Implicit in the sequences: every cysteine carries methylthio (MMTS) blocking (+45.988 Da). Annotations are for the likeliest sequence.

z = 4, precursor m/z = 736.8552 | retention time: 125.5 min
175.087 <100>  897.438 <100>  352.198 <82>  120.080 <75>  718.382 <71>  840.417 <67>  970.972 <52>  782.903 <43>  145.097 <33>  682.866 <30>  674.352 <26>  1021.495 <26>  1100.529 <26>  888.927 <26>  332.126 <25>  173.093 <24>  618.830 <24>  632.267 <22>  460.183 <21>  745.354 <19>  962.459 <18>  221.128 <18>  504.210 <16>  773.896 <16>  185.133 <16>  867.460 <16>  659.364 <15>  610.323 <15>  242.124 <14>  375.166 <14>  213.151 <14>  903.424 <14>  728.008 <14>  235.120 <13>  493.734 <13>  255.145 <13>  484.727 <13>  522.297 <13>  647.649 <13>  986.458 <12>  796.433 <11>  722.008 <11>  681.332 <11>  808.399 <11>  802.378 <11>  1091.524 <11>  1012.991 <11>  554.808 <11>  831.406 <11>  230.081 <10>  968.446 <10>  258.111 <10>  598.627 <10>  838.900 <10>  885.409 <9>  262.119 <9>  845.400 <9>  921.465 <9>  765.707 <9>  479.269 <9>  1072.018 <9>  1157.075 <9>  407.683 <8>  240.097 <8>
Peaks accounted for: {"imm(F)": 120.080, "a2": 145.097, "b2": 173.093, "internal-PH": 235.120, "internal-EQ-H2O": 240.097, "y2": 255.145, "internal-EQ": 258.111, "internal-FN": 262.119, "internal-W[+15.9949]E": 332.126, "y3": 352.198, "b3": 375.166, "internal-W[+15.9949]EQ": 460.183, "b4": 504.210, "y10^2+": 554.808, "y16^3+": 598.627, "y11-NH3^2+": 610.323, "y11^2+": 618.830, "b5": 632.267, "y17^3+": 647.649, "y6": 659.364, "y12-NH3^2+": 674.352, "y18^3+": 681.332, "y12^2+": 682.866, "y13^2+": 718.382, "b6": 745.354, "y14-H2O^2+": 773.896, "y14^2+": 782.903, "b7": 802.378, "y15-H2O^2+": 831.406, "y15^2+": 840.417, "y8": 867.460, "b8-H2O": 885.409, "y16-NH3^2+": 888.927, "y16^2+": 897.438, "b8": 903.424, "y17-NH3^2+": 962.459, "y17^2+": 970.972, "b9-H2O": 986.458, "y18-NH3^2+": 1012.991, "y18^2+": 1021.495, "y19^2+": 1072.018, "y20-H2O^2+": 1091.524, "y20^2+": 1100.529, "y21^2+": 1157.075}
Candidates, best first:
* TAW[+15.9949]EQLGTTFNDEAQQQLAHHGLPHV - fairly confident
PTMs: oxidation on W3
Formula: C129H190N38O42
Calculated monoisotopic mass: 2943.3900 Da
Precursor error: +0.6 ppm
Explained intensity: 77%
Protein's organism: Heligmosomoides polygyrus
Residues whose order the peaks leave open: T1-A2, Q17-L18, A19-H20, H21-L23, H25-V26

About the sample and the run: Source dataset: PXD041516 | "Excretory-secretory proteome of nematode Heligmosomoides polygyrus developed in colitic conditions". The sample is from Heligmosomoides polygyrus bakeri. The sample: material: excretory-secretory products; time: L4 stage (6 days post infection). Digestion protease: trypsin. MS used: LTQ Orbitrap Elite.